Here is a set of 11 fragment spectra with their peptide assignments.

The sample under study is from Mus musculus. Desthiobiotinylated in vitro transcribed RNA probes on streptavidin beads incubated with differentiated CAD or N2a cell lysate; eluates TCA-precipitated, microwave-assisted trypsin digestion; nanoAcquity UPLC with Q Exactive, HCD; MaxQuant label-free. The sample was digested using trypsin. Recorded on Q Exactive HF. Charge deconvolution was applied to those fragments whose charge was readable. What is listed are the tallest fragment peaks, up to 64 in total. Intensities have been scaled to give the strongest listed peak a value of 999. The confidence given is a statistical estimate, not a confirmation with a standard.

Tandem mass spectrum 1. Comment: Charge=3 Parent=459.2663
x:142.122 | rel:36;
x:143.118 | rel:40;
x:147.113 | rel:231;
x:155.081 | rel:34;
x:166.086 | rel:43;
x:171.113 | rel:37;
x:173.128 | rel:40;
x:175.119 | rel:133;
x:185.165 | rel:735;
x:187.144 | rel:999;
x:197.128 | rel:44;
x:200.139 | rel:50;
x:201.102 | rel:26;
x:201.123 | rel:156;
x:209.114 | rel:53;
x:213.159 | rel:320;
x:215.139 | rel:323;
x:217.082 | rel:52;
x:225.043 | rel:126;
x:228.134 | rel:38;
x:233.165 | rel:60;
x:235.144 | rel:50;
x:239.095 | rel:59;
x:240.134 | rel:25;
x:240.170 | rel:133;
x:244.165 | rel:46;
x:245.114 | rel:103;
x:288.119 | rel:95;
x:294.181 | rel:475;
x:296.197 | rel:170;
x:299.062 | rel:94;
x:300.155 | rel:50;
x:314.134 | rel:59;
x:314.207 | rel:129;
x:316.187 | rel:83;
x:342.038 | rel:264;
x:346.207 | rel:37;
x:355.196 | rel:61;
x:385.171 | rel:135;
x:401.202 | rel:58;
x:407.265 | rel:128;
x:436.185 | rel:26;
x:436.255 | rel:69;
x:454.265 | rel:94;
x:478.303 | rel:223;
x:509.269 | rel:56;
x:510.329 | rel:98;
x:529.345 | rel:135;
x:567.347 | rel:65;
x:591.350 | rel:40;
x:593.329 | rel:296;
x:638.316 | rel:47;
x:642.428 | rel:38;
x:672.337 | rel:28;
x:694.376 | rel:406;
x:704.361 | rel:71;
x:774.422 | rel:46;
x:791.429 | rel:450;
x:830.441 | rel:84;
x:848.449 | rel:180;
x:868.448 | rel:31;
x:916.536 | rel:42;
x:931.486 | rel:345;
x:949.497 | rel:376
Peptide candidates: {"IVTITGPTDAIFK": 0.99}
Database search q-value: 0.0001
Protein match: Poly(rC)-binding protein 3 (Pcbp3, P57722)
What each peak is: 147.113 -> y1 | 155.081 -> int(GP) | 173.128 -> int(VT-28) | 185.165 -> a2 | 187.144 -> int(TI-28) | 197.128 -> int(TI-18) | 201.123 -> int(VT) | 213.159 -> b2 | 215.139 -> int(TI) | 217.082 -> int(TD) | 288.119 -> int(TDA) | 294.181 -> y2 | 296.197 -> b3-18 | 300.155 -> int(DAI) | 314.134 -> int(PTD) | 314.207 -> b3 | 316.187 -> int(TIT) | 385.171 -> int(PTDA) | 401.202 -> int(TDAI) | 407.265 -> y3 | 478.303 -> y4 | 510.329 -> b5-18 | 567.347 -> b6-18 | 593.329 -> y5 | 694.376 -> y6 | 791.429 -> y7 | 830.441 -> y8-18 | 848.449 -> y8 | 931.486 -> y9-18 | 949.497 -> y9

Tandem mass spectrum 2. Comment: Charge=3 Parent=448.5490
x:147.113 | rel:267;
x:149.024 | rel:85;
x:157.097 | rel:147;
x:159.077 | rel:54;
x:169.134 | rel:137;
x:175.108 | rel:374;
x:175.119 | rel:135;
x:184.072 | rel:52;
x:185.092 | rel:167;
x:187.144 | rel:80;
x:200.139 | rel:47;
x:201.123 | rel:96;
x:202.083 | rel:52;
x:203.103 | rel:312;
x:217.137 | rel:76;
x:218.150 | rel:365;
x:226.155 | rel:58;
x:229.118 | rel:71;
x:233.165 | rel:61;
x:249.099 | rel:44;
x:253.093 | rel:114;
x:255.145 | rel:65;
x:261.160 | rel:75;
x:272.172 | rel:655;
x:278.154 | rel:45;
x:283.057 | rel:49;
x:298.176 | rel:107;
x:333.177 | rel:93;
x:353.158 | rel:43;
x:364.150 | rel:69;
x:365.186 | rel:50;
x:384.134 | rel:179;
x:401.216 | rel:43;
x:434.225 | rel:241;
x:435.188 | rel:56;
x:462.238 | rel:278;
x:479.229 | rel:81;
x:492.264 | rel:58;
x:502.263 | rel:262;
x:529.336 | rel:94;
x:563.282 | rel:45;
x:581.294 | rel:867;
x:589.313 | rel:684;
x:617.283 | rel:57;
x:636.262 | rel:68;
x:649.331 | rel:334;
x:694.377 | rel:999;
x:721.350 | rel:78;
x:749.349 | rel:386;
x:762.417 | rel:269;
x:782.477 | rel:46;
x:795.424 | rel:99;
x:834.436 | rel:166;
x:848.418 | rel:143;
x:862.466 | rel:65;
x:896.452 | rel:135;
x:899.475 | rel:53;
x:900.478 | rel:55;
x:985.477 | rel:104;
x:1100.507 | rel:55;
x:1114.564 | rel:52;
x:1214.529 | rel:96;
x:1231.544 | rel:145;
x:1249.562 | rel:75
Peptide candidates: {"NDSQHLFTEPR": 0.99}
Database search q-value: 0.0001
Protein match: Gem-associated protein 5 (Gemin5, Q8BX17)
What each peak is: 175.119 -> y1 | 202.083 -> a2 | 255.145 -> y2-17 | 272.172 -> y2 | 401.216 -> y3 | 502.263 -> y4 | 649.331 -> y5 | 762.417 -> y6 | 899.475 -> y7 | 900.478 -> y7 13C | 1114.564 -> y9

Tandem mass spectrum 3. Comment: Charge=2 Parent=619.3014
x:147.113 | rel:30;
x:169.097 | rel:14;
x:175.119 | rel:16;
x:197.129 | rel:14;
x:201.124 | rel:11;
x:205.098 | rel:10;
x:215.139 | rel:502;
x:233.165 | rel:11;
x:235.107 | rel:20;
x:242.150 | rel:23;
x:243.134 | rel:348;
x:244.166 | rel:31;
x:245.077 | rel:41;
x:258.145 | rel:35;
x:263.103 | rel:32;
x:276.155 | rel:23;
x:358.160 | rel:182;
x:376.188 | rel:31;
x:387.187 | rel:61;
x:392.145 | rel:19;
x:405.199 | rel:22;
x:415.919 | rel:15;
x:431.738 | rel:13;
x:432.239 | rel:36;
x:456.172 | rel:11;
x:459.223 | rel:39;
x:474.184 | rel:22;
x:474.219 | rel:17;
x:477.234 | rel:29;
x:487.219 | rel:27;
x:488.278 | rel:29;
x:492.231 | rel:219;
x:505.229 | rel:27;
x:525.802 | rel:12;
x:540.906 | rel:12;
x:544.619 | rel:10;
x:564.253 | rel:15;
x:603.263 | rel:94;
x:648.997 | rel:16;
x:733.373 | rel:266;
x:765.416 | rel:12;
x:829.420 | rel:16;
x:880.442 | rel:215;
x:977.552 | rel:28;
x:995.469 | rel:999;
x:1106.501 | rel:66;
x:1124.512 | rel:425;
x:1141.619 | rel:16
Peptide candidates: {"IEDFLQSEEK": 0.99}
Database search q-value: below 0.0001
Protein match: Poly(A)-specific ribonuclease PARN (Parn, Q8VDG3)
What each peak is: 147.113 -> y1 | 215.139 -> a2 | 235.107 -> int(DF-28) | 242.150 -> int(LQ) | 243.134 -> b2 | 245.077 -> int(ED) | 258.145 -> y2-18 | 263.103 -> int(DF) | 276.155 -> y2 | 358.160 -> b3 | 376.188 -> int(DFL) | 387.187 -> y3-18 | 392.145 -> int(EDF) | 405.199 -> y3 | 474.184 -> int(QSEE) | 474.219 -> y4-18 | 477.234 -> a4 | 487.219 -> b4-18 | 492.231 -> y4 | 505.229 -> b4 | 603.263 -> y5-17 | 733.373 -> y6 | 880.442 -> y7 | 995.469 -> y8 | 1106.501 -> y9-18 | 1124.512 -> y9

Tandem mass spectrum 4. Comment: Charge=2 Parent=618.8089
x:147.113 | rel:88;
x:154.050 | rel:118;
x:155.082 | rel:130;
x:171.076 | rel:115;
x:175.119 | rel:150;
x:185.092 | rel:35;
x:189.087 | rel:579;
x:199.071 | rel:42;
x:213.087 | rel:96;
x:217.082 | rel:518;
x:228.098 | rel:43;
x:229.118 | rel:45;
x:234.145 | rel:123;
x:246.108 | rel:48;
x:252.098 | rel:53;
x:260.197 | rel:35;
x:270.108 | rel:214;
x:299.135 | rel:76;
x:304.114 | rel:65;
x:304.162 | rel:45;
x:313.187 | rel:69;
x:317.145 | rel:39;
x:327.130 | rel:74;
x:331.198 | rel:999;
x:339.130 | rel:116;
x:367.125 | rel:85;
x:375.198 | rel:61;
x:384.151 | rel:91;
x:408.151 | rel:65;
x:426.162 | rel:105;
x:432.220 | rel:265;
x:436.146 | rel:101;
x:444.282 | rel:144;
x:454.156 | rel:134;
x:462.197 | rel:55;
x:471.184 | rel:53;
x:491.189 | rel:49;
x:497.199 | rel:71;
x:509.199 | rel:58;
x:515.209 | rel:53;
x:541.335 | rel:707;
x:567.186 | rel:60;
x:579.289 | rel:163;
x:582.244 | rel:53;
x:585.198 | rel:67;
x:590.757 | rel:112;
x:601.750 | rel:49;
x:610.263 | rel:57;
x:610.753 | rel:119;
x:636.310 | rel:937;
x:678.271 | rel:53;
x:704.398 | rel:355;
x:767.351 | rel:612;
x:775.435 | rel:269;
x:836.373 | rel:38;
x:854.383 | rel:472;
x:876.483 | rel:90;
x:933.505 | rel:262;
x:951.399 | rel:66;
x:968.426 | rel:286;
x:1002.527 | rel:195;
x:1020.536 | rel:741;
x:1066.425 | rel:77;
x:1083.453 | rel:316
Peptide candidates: {"SESGTAYPLPSK": 0.99}
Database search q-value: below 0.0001
Protein match: Protein TANC1 (Tanc1, Q0VGY8)
What each peak is: 147.113 -> y1 | 185.092 -> int(PS) | 189.087 -> a2 | 199.071 -> b2-18 | 217.082 -> b2 | 228.098 -> int(SGT-18) | 234.145 -> y2 | 246.108 -> int(SGT) | 304.114 -> b3 | 313.187 -> y3-18 | 317.145 -> int(SGTA) | 331.198 -> y3 | 444.282 -> y4 | 515.209 -> b6-18 | 541.335 -> y5 | 678.271 -> b7-18 | 704.398 -> y6 | 775.435 -> y7 | 876.483 -> y8 | 933.505 -> y9 | 1002.527 -> y10-18 | 1020.536 -> y10

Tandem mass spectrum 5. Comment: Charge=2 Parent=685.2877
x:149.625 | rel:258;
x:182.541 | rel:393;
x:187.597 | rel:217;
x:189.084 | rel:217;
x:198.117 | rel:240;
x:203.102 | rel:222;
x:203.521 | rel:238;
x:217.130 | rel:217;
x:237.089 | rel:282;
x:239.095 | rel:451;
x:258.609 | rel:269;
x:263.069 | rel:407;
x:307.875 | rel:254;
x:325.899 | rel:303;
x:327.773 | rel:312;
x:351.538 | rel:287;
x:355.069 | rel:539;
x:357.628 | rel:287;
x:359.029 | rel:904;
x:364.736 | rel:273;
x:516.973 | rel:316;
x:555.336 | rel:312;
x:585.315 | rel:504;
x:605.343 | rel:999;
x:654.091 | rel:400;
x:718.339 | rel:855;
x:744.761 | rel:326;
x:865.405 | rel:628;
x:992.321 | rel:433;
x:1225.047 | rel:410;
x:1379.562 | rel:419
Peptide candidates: {"DM(+15.99)NQFGEGEQAK": 0.90}
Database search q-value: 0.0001
Protein match: Vigilin (Hdlbp, Q8VDJ3)
What each peak is: 263.069 -> b2 | 718.339 -> y7 | 865.405 -> y8

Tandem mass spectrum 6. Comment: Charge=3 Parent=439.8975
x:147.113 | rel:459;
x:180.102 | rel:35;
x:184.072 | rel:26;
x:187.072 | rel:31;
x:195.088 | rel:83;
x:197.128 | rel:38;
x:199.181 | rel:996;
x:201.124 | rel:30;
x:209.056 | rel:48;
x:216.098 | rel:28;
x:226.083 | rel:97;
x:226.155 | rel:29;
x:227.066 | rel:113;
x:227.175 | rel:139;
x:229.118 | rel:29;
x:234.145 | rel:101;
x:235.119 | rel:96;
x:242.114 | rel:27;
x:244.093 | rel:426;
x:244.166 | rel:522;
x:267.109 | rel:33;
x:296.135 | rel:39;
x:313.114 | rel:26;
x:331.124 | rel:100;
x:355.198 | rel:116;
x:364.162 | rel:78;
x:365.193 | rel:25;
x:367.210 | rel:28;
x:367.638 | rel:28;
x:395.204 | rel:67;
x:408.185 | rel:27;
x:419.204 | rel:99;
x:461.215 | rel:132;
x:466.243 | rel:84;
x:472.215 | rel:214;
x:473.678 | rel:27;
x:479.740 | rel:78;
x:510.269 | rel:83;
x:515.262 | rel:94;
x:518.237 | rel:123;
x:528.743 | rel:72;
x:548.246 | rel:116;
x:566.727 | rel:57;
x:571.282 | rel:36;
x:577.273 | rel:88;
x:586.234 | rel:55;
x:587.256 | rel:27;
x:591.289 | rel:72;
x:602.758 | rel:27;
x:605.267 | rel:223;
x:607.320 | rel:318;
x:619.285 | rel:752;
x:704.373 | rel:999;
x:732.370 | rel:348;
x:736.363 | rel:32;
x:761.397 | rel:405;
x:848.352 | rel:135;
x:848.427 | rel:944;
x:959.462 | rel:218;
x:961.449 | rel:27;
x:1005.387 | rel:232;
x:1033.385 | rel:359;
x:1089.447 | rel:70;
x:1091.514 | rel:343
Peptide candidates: {"LIDQSGPPHEPK": 0.99}
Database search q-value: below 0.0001
Protein match: Double-stranded RNA-specific adenosine deaminase (Adar, Q99MU3)
What each peak is: 147.113 -> y1 | 199.181 -> a2 | 201.124 -> int(ID-28) | 216.098 -> int(QS) | 226.155 -> y2-18 | 227.175 -> b2 | 229.118 -> int(ID) | 235.119 -> int(PH) | 242.114 -> int(SGP) | 244.093 -> int(DQ) | 244.166 -> y2 | 267.109 -> int(HE) | 313.114 -> int(DQS-18) | 331.124 -> int(DQS) | 355.198 -> y3-18 | 364.162 -> int(PHE) | 461.215 -> int(PPHE) | 479.740 -> y9-18(2+) | 510.269 -> y4 | 607.320 -> y5 | 704.373 -> y6 | 761.397 -> y7 | 848.427 -> y8 | 959.462 -> y9-17 | 1091.514 -> y10

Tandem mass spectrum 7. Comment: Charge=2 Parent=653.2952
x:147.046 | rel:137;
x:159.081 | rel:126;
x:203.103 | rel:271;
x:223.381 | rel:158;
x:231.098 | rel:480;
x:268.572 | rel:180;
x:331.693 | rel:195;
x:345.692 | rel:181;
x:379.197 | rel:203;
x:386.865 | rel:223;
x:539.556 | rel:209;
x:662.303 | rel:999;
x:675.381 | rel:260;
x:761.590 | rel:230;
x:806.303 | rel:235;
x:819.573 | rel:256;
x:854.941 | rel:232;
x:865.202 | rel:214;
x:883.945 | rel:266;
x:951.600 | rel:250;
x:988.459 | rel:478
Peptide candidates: {"TESPTQPSDTDK": 0.90}
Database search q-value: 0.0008
Protein match: U3 small nucleolar RNA-associated protein 15 homolog (Utp15, Q8C7V3)
What each peak is: 203.103 -> a2 | 231.098 -> b2 | 662.303 -> y6 | 988.459 -> y9

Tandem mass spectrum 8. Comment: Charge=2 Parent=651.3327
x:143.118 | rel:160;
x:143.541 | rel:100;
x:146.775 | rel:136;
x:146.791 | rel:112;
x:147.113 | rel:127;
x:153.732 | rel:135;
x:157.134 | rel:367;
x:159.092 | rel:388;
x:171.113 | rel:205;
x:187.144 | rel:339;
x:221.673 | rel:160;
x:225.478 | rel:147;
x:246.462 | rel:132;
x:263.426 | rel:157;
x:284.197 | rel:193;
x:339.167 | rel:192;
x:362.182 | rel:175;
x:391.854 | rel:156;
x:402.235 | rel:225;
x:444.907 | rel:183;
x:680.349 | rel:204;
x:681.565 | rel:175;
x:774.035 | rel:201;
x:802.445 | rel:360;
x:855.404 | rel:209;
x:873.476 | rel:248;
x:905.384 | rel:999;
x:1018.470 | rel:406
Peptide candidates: {"GILLDDGSESPAK": 0.90}
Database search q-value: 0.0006
Protein match: Retinoblastoma-like protein 2 (Rbl2, Q64700)
What each peak is: 143.118 -> a2 | 147.113 -> y1 | 171.113 -> b2 | 284.197 -> b3 | 402.235 -> y4 | 905.384 -> y9 | 1018.470 -> y10

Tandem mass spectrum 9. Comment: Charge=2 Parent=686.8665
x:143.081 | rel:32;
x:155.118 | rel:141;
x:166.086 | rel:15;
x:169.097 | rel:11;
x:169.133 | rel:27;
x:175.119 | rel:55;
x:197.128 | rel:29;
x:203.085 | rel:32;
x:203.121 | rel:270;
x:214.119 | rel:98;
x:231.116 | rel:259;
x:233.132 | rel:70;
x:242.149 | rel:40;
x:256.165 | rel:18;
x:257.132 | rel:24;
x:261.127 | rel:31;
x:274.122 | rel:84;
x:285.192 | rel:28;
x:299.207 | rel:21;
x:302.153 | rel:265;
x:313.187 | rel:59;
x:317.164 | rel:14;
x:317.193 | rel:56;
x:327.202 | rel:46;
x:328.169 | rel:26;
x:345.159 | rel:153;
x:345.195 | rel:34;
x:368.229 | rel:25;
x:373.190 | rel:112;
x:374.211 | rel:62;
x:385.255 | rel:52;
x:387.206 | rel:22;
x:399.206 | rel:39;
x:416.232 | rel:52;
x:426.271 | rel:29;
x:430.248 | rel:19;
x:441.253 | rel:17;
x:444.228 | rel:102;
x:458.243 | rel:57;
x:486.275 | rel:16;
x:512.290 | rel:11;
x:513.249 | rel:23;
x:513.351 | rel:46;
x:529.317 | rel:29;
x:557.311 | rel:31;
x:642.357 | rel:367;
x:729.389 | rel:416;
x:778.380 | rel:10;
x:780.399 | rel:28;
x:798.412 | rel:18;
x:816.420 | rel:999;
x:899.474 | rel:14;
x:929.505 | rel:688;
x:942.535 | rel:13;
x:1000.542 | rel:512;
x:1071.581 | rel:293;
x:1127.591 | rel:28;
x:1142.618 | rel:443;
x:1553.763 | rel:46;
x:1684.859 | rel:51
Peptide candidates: {"VMAAALSSPVEAAR": 0.99}
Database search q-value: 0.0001
Protein match: RNA-directed DNA polymerase (Q61709)
What each peak is: 143.081 -> int(AA) | 169.133 -> int(PV-28) | 175.119 -> y1 | 197.128 -> int(PV) | 203.085 -> int(MA) | 203.121 -> a2 | 214.119 -> int(AAA) | 231.116 -> b2 | 256.165 -> int(AAL) | 274.122 -> int(MAA) | 302.153 -> b3 | 317.193 -> y3 | 327.202 -> int(AAAL) | 345.159 -> int(MAAA) | 345.195 -> a4 | 373.190 -> b4 | 416.232 -> a5 | 444.228 -> b5 | 529.317 -> a6 | 557.311 -> b6 | 642.357 -> y6 | 729.389 -> y7 | 798.412 -> y8-18 | 816.420 -> y8 | 929.505 -> y9 | 1000.542 -> y10 | 1071.581 -> y11 | 1142.618 -> y12

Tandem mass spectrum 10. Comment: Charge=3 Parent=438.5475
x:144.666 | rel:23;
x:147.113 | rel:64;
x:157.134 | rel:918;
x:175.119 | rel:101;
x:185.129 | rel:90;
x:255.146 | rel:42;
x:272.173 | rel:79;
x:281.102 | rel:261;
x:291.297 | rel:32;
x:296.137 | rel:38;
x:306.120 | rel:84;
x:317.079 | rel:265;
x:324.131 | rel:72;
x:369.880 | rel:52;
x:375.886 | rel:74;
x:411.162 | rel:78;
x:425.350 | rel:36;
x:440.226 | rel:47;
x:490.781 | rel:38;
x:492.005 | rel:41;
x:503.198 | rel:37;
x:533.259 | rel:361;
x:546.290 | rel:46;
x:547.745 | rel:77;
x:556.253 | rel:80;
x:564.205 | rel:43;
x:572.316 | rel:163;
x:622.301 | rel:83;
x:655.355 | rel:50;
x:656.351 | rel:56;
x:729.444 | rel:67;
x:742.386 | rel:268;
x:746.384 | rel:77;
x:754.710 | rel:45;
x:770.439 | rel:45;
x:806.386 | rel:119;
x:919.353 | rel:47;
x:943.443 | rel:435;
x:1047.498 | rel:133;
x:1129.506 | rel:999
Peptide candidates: {"ALADHSM(+15.99)AQTPR": 0.99}
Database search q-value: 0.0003
Protein match: Signal recognition particle receptor subunit alpha (Srpra, Q9DBG7)
What each peak is: 157.134 -> a2 | 175.119 -> y1 | 185.129 -> b2 | 255.146 -> y2-17 | 272.173 -> y2 | 324.131 -> int(ADH) | 411.162 -> int(ADHS) | 556.253 -> y10-18(2+) | 572.316 -> y5 | 655.355 -> y6-64 | 742.386 -> y7-64 | 806.386 -> y7 | 943.443 -> y8 | 1129.506 -> y10

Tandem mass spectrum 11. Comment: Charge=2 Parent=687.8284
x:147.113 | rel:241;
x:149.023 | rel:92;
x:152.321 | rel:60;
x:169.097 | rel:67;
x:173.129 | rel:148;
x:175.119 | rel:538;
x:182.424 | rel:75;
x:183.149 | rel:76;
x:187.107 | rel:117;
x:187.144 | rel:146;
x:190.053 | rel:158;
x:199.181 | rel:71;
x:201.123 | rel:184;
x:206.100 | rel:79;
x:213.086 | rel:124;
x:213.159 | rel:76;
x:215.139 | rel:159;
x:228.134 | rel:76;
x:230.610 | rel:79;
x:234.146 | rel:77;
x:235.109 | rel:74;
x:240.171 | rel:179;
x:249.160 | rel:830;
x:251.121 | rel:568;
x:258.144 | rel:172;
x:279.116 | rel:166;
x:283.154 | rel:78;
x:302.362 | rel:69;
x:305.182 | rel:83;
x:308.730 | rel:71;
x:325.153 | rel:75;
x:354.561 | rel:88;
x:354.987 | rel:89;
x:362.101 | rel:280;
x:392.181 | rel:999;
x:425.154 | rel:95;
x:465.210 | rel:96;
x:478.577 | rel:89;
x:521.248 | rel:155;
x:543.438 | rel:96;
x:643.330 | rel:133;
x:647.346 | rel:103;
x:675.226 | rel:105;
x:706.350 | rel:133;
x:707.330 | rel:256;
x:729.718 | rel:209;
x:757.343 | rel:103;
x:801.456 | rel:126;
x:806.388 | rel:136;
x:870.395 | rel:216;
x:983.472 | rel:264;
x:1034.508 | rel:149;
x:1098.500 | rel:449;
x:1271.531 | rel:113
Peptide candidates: {"LYDLYWQAM(+15.99)R": 0.99}
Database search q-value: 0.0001
Protein match: Myb-binding protein 1A (Mybbp1a, Q7TPV4)
What each peak is: 175.119 -> y1 | 249.160 -> a2 | 392.181 -> b3 | 521.248 -> y4 | 643.330 -> y5-64 | 707.330 -> y5 | 870.395 -> y6 | 983.472 -> y7 | 1034.508 -> y8-64 | 1098.500 -> y8